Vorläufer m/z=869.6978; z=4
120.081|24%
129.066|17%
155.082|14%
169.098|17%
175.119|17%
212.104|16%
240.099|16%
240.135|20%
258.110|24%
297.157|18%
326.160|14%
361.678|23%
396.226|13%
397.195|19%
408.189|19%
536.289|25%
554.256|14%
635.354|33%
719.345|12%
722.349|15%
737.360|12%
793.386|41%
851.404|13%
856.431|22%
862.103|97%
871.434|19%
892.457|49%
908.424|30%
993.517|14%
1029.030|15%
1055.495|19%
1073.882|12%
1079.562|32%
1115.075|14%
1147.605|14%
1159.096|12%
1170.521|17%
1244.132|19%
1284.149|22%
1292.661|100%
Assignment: EQPAAGPAAVPGGGSATAVRPPVPAVDFGNAQEAYR
Conf.: strong
Modifications: none; Formula: C152H235N45O49; Calculated monoisotopic mass: 3474.7280 Da; Precursor mass error: +9.8 ppm; Bond coverage: 17 of 35; Protein: Proline dehydrogenase 1, mitochondrial (PRODH, O43272)
Fragment annotation:
120.081	F immonium
129.066	internal-AG
155.082	internal-GP
169.098	internal-PA
175.119	y1
212.104	internal-PGG
240.099	b2-H2O
240.135	internal-PAA
258.110	b2
297.157	internal-QPA
408.189	b4-H2O
554.256	b6
719.345	y13^2+
722.349	b8
737.360	y6
793.386	b9
851.404	y7
862.103	y26^3+
892.457	b10
908.424	y8
993.517	y18^2+
1029.030	y19^2+
1055.495	y9
1079.562	y20^2+
1115.075	y21^2+
1170.521	y10
1244.132	y25^2+
1284.149	y26-NH3^2+
1292.661	y26^2+

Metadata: This one is from Homo sapiens. Protease for the digest: trypsin. MS2 fragmentation method: HCD.